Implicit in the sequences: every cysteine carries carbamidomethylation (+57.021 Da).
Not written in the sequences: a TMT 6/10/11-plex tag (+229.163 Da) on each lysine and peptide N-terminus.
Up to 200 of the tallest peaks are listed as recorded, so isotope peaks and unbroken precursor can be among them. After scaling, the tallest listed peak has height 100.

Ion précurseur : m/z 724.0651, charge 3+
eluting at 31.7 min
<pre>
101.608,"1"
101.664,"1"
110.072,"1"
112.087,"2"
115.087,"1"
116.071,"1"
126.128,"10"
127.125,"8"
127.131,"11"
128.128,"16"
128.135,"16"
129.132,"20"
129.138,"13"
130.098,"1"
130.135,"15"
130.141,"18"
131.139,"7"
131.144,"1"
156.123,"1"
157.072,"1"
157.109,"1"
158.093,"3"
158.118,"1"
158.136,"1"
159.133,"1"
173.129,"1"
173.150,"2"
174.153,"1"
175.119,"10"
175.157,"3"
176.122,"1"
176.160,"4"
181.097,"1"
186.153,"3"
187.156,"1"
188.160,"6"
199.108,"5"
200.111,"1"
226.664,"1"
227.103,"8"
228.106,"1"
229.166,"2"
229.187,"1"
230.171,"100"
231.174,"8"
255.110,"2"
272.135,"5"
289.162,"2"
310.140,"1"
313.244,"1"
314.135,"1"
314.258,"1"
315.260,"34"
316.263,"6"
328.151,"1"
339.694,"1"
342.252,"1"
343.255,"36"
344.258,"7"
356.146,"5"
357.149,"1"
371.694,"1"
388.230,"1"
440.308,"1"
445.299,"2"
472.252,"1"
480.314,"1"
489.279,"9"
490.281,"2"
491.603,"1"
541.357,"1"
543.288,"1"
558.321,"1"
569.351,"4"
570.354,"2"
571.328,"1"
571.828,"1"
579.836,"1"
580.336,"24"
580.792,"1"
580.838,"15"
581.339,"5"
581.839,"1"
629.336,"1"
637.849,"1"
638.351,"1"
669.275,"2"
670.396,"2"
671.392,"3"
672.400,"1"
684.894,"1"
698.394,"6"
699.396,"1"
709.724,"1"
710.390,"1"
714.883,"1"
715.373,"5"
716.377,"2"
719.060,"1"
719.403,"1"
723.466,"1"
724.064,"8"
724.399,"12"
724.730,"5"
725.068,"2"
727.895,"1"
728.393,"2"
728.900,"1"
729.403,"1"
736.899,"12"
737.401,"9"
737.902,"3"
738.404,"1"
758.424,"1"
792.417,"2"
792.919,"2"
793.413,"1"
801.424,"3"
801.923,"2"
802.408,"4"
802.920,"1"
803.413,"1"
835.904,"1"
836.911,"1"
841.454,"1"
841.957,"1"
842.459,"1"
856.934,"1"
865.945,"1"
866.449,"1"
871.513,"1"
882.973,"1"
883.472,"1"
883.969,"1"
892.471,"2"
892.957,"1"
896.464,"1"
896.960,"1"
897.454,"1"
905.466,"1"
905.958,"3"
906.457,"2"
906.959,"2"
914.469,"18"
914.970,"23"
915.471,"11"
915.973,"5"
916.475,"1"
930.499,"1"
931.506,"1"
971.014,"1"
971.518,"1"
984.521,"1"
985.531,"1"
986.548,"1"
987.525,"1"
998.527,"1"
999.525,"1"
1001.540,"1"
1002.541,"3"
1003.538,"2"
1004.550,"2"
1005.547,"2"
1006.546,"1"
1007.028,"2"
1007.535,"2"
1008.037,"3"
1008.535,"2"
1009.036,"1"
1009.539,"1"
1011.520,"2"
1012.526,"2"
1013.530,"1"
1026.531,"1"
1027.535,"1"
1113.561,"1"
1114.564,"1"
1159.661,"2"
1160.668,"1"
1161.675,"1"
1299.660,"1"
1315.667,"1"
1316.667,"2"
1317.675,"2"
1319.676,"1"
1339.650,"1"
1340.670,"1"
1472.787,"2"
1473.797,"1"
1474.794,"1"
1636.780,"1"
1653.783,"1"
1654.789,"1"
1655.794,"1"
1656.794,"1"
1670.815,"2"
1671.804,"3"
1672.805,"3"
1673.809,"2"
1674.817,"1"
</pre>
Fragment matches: 112.09: imm R-NH3; 126.13: reporter; 127.13: reporter; 127.13: reporter; 128.13: reporter; 128.14: reporter; 129.13: reporter; 129.14: reporter; 130.14: reporter; 130.14: reporter; 131.14: reporter; 131.14: reporter; 157.11: y1-H2O+; 158.09: y1-NH3+; 175.12: y1+; 176.12: y1+ M+1; 181.10: internal PT-H2O; 199.11: internal PT; 200.11: internal PT M+1; 227.10: internal PE; 228.11: internal PE M+1; 230.17: cleaved tag; 231.17: cleaved tag M+1; 272.14: y2-NH3+; 289.16: y2+; 310.14: internal EPT-H2O; 314.14: internal PTD; 315.26: a1+; 316.26: a1+ M+1; 328.15: internal EPT; 343.26: b1+; 344.26: b1+ M+1; 356.15: internal PEE; 357.15: internal PEE M+1; 388.23: y3+; 440.31: b2+; 445.30: internal KS; 472.25: y4-NH3+; 489.28: y4+; 490.28: y4+ M+1; 541.36: a3+; 569.35: b3+; 570.35: b3+ M+1; 571.33: y8-H2O++; 571.83: y8-NH3++; 580.34: y8++; 580.84: y8++ M+1; 581.34: y8++ M+2; 581.84: y8++ M+3; 629.34: y9-NH3++; 637.85: y9++; 638.35: y9++ M+1; 669.28: internal PEEPTD; 670.40: a4+; 671.39: internal PTDK; 672.40: internal PTDK M+1; 684.89: b8++; 698.39: b4+; 699.40: b4+ M+1; 715.37: y6+; 716.38: y6+ M+1; 719.40: b9-H2O++; 724.06: prec+++; 724.40: prec+++ M+1; 724.73: prec+++ M+2; 725.07: prec+++ M+3; 727.90: y11-H2O++; 728.39: y11-NH3++; 728.90: y11-NH3++ M+1; 729.40: y11-NH3++ M+2; 736.90: y11++; 737.40: y11++ M+1; 737.90: y11++ M+2; 738.40: y11++ M+3; 758.42: internal PTDKS; 792.42: y12-H2O++; 792.92: y12-H2O++ M+1; 801.42: y12++; 801.92: y12++ M+1; 802.41: y7+; 803.41: y7+ M+1; 841.45: b11++; 856.93: y13-H2O++; 865.95: y13++; 866.45: y13++ M+1; 882.97: b12-H2O++; 883.47: b12-H2O++ M+1; 883.97: b12-H2O++ M+2; 905.47: y14-H2O++; 905.96: y14-NH3++; 906.46: y14-NH3++ M+1; 906.96: y14-NH3++ M+2; 914.47: y14++; 914.97: y14++ M+1; 915.47: y14++ M+2; 915.97: y14++ M+3; 1011.52: b7+; 1012.53: b7+ M+1; 1013.53: b7+ M+2; 1159.66: y8+; 1160.67: y8+ M+1; 1161.68: y8+ M+2; 1472.79: y11+; 1473.80: y11+ M+1; 1474.79: y11+ M+2
Sequence: IPEEPTDKSPETVNR
Conf.: 99%
Modifications: only the fixed ones
Calculated monoisotopic mass: 2169.1683 Da
Error: +2.4 ppm
Explained intensity: 85%
Taxon: Mus musculus
Observed mass: 2169.173 Da
Order not fixed by the main ion series: P5-T6, P10-E11

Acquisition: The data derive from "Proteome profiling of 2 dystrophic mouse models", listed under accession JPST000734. This one is from Mus musculus. Conditions of this sample: strain: C57BL/6 background; material: tibialis anterior muscle; health: mixed: healthy and Duchenne muscular dystrophy models; multiplexed genotypes: wild type, mdx, mdx52 (3 mice each); fraction: IEF fraction 42. Enzyme used for proteolysis: trypsin. Acquisition details: instrument Q Exactive, fragmentation HCD.